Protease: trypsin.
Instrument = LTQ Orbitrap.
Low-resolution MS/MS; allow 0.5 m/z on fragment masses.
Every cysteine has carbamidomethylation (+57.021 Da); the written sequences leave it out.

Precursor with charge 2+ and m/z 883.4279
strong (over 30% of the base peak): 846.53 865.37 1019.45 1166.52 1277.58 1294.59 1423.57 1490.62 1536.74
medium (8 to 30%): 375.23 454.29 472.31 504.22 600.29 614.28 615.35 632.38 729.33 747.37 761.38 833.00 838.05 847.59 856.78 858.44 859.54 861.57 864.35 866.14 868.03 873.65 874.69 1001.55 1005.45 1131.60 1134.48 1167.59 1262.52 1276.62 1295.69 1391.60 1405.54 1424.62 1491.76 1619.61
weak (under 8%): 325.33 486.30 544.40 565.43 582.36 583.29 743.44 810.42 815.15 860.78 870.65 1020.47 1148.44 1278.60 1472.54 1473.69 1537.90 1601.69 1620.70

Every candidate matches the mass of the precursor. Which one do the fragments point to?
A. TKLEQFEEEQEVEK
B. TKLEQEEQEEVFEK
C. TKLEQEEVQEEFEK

Answer: A
Match counts for b and y ions: 21 for A, 14 for B and 14 for C.

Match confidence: 0.99
Fragment matches: 325.33 -> b3-H2O | 375.23 -> y3 | 454.29 -> b4-H2O | 472.31 -> b4 | 486.30 -> y4-H2O | 504.22 -> y4 | 582.36 -> b5-H2O | 600.29 -> b5 | 614.28 -> y5-H2O | 615.35 -> y5-NH3 | 632.38 -> y5 | 729.33 -> b6-H2O | 743.44 -> y6-H2O | 747.37 -> b6 | 761.38 -> y6 | 810.42 -> b13²⁺ | 833.00 -> y13²⁺ | 858.44 -> b7-H2O | 859.54 -> b7-H2O M+1 | 1005.45 -> b8 | 1019.45 -> y8 | 1020.47 -> y8 M+1 | 1134.48 -> b9 | 1148.44 -> y9-H2O | 1166.52 -> y9 | 1167.59 -> y9 M+1 | 1262.52 -> b10 | 1276.62 -> y10-H2O | 1294.59 -> y10 | 1295.69 -> y10 M+1 | 1391.60 -> b11 | 1405.54 -> y11-H2O | 1423.57 -> y11 | 1424.62 -> y11 M+1 | 1472.54 -> b12-H2O | 1490.62 -> b12 | 1491.76 -> b12 M+1 | 1536.74 -> y12 | 1537.90 -> y12 M+1 | 1601.69 -> b13-H2O | 1619.61 -> b13 | 1620.70 -> b13 M+1